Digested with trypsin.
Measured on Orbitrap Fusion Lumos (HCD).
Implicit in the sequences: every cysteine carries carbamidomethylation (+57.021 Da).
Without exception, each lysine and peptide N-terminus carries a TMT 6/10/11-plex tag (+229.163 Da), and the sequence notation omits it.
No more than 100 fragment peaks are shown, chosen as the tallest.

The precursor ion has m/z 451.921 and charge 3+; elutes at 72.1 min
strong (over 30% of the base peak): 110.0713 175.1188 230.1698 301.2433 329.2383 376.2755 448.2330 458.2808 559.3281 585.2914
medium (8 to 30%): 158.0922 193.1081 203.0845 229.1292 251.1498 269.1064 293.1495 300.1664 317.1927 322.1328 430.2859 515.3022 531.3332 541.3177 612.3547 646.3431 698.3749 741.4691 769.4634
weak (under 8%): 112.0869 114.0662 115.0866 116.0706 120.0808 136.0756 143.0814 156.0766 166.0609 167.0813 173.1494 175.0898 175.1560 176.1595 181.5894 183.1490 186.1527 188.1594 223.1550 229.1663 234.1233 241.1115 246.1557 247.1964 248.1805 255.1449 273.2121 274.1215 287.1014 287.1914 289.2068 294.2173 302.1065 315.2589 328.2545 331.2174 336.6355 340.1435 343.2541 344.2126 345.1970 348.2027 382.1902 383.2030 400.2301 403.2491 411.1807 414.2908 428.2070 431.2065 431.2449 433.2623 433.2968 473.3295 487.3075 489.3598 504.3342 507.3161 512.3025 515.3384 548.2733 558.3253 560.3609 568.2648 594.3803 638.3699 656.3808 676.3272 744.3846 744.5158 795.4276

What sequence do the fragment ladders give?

For precursor m/z 451.921 and charge 3+: neutral mass 1352.741 Da.

Stepping through the y ions from the C-terminus, beginning from water plus a proton (19.018):
y1 175.1188: +156.1010 = R
y2 246.1557: +71.0369 = A
y3 317.1927: +71.0370 = A
y4 448.2330: +131.0403 = M
y5 585.2914: +137.0584 = H
y6 698.3749: +113.0835 = L/I
y7 795.4276: +97.0527 = P
Taking the last y ion from MH+ leaves 558.32 = residues left unassigned

Reading the b ions from the N-terminus, with a proton (1.007) as the start:
b1 329.2383: +328.2310 = V with the terminal +229.16
b2 458.2808: +129.0425 = E
b3 559.3281: +101.0473 = T
b4 656.3808: +97.0527 = P
b5 769.4634: +113.0826 = L/I

Matched peptide: VETPLHMAAR. Calculated mass: 1352.744 Da. Caveat: nothing in these steps tells L from I.

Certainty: almost certain
What each peak is: 458.28 b2; 230.17 tag ion; 110.07 imm H; 559.33 b3; 448.23 y4; 175.12 y1; 329.24 b1; 585.29 y5; 301.24 a1; 541.32 b3-18; 269.11 HM internal; 531.33 a3; 317.19 y3; 430.29 a2; 229.13 y2-17; 158.09 y1-17; 769.46 b5; 293.15 y5^2; 741.47 a5; 698.37 y6; 251.15 LH internal; 203.08 MA internal; 300.17 y3-17; 431.21 y4-17; 568.26 y5-17; 175.09 MA-28 internal; 246.16 y2; 656.38 b4; 340.14 HMA internal; 274.12 MAA internal; 795.43 y7; 115.09 AA-28 internal; 241.11 HM-28 internal; 411.18 HMAA internal; 638.37 b4-18; 223.16 LH-28 internal; 348.20 PLH internal; 382.19 LHM internal; 143.08 AA internal; 112.09 imm R-17